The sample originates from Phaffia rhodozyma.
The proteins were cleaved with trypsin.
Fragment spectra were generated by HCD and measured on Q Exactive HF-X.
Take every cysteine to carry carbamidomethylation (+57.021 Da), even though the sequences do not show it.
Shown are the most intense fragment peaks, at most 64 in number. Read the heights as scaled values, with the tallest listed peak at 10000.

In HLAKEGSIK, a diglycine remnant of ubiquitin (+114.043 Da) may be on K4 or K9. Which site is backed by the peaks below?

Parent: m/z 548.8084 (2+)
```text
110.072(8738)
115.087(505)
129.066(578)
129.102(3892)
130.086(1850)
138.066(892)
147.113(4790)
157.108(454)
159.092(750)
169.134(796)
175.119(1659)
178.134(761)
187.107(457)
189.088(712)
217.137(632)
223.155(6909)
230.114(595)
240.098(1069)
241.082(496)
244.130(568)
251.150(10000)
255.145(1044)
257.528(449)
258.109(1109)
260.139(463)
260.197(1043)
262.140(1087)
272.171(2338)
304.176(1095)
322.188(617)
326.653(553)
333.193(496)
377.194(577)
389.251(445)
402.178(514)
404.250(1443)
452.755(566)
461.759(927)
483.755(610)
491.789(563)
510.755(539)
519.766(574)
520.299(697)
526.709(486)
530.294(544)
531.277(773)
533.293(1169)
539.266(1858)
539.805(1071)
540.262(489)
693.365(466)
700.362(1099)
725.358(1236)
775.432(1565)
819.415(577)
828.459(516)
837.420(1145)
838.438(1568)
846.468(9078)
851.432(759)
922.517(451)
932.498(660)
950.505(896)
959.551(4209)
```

A modification at K4 accounts for y1 at 147.113, y4 at 404.250 and y5 at 533.293, whereas one at K9 does not. The modification lies on K4, hence HLAK(gg)EGSIK.

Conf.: 99%
Labelled peaks: 251.15 [b2] | 846.47 [y7] | 110.07 [H immonium] | 223.16 [a2] | 147.11 [y1] | 959.55 [y8] | 129.10 [y1-H2O] | 130.09 [y1-NH3] | 775.43 [y6] | 404.25 [y4] | 533.29 [y5] | 837.42 [b7] | 304.18 [b3-H2O] | 539.81 [precursor-H2O^2] | 260.20 [y2] | 950.51 [b8] | 932.50 [b8-H2O] | 322.19 [b3] | 819.42 [b7-H2O] | 828.46 [y7-H2O] | 693.37 [b5]